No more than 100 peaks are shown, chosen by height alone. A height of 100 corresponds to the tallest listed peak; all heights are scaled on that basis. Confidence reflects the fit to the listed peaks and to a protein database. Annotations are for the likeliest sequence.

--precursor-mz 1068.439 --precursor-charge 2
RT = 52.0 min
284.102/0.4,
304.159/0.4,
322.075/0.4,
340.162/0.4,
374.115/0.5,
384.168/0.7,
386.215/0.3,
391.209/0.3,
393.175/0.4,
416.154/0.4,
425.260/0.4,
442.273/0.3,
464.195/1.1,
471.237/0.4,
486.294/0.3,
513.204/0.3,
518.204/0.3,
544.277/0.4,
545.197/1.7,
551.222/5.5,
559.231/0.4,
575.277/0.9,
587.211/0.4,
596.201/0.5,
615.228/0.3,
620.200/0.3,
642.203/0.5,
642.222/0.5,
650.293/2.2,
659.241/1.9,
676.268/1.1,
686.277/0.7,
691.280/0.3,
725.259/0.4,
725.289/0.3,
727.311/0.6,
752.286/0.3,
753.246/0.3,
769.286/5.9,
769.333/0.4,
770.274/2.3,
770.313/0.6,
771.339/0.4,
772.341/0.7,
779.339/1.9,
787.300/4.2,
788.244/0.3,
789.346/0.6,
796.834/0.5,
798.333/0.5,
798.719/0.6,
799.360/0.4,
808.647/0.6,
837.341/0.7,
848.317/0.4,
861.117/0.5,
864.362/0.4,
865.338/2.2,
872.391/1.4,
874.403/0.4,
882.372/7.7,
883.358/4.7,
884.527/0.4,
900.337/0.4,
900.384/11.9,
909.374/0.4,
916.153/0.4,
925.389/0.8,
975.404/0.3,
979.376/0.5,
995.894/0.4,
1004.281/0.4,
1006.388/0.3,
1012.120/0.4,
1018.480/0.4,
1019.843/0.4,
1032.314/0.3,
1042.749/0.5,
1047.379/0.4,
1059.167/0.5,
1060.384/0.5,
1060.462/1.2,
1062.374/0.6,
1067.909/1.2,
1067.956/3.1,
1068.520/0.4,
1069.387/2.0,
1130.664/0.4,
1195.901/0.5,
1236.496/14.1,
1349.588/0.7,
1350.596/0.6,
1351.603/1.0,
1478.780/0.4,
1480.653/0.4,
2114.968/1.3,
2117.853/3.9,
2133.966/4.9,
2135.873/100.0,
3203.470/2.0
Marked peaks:
| m/z | ion |
|---|---|
| 304.16 | y2 |
| 416.15 | internal WDN |
| 464.20 | y3 |
| 545.20 | b5 |
| 551.22 | y4 |
| 587.21 | internal PAC[+57.0215]EE |
| 650.29 | y5 |
| 659.24 | b6 |
| 686.28 | internal PAC[+57.0215]EEV |
| 769.29 | b7-18 |
| 770.27 | b7-17 |
| 779.34 | y6 |
| 787.30 | b7 |
| 872.39 | a8 |
| 882.37 | b8-18 |
| 883.36 | b8-17 |
| 900.38 | b8 |
| 975.40 | y16(2+) |
| 1236.50 | y10 |
| 1349.59 | y11 |
| 1350.60 | y11 isotope |
| 2135.87 | parent |
Shortlist:
1. EGGWDNQLPAC[+57.0215]EEVSC[+57.0215]ER (prob. 90%)
PTMs: carbamidomethylation on C11 and carbamidomethylation on C16; Calculated monoisotopic mass: 2134.8684 Da; Intensity explained: 76%; Bonds covered: 10 of 17; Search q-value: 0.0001; Measured neutral mass: 2134.863 Da; Residues the ladder does not order: E1-G2, G3-D5, P9-E12, E17-R18

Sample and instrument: The proteins underwent trypsin digestion. Analysis was carried out on timsTOF Pro.